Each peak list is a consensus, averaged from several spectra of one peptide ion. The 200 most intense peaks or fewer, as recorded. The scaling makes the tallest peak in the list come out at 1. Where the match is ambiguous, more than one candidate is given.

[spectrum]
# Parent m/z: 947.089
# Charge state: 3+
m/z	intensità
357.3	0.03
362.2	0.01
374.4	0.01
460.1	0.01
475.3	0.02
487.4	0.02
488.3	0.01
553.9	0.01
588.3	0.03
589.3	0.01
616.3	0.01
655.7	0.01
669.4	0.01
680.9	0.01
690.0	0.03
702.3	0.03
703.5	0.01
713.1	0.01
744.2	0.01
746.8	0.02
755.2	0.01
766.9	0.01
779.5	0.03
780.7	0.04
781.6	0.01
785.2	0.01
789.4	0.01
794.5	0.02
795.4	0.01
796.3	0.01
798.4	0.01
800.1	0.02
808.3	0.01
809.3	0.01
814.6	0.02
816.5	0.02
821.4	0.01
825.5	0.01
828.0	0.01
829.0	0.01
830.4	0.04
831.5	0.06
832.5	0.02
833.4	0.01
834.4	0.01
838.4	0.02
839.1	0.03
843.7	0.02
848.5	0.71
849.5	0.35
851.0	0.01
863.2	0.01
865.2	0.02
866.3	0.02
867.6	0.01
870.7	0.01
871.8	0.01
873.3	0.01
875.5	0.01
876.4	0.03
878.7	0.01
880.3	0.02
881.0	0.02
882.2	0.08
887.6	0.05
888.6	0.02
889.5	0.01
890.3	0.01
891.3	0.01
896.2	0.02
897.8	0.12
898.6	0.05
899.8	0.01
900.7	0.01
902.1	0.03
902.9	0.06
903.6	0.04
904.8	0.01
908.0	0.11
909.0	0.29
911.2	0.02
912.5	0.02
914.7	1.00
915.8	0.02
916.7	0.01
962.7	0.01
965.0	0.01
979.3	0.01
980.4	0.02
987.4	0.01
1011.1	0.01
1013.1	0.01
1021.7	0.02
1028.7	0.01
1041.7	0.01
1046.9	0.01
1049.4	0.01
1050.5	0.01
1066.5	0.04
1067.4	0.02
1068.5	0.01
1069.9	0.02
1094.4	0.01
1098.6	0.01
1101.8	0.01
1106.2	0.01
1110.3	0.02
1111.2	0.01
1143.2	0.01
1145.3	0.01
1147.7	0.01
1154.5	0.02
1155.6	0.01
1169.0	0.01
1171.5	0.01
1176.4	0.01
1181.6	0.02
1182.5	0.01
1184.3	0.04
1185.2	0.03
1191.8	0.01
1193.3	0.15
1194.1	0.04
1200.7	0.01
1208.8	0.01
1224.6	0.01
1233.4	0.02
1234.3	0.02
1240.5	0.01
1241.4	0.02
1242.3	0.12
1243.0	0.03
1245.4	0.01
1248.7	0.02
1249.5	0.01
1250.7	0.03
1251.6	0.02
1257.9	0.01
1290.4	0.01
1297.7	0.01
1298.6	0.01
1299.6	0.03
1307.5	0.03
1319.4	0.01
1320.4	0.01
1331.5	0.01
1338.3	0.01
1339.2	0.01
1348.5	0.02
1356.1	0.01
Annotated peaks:
357.3  b3
588.3  y5
589.3  y5 13C
690.0  b12^2+
702.3  y6
703.5  y6 13C
816.5  y7
838.4  b15-98^2+
882.2  b16-98^2+
887.6  b15^2+
908.0  y15^2+
914.7  p-98^3+
1066.5  y9
1067.4  y9 13C
1154.5  b10
1155.6  b10 13C
1193.3  y21-98^2+ or y20^2+
1242.3  y21^2+
1299.6  y22^2+
1348.5  y11
Putative peptide: KLDPSQEINESHLS[+79.9663]DSYNNNNNVK (very likely, 90%) / KLDPSQEINES[+79.9663]HLSDSYNNNNNVK (long shot, 10%)
Modified residues: phosphorylation on S14
Monoisotopic mass: 2838.2458 Da
Matched intensity: 34%
Order not shown by the fragments: K1-L2, P4-N9, S11-H12, S14-D15, S16-Y17, N20-K24

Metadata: This sample is of Plasmodium falciparum origin. Precursor fragmentation: CID. Fragment m/z values are accurate only to about 0.5.